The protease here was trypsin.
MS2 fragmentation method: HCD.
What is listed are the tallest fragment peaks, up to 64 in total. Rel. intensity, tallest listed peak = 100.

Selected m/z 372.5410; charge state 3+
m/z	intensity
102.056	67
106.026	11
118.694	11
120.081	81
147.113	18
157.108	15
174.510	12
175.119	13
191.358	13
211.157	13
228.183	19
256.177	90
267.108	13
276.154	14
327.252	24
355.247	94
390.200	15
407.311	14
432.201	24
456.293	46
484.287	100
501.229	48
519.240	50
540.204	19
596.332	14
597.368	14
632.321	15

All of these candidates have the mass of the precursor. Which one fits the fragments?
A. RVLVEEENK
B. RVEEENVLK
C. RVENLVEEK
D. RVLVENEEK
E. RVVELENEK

E, namely RVVELENEK.

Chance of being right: 99%
Identified fragments: Imm-E at 102.06 | y1 at 147.11 | a2 at 228.18 | b2 at 256.18 | y2 at 276.15 | a3 at 327.25 | b3 at 355.25 | y3 at 390.20 | a4 at 456.29 | b4 at 484.29 | y4-H2O at 501.23 | y4 at 519.24 | b5 at 597.37 | y5 at 632.32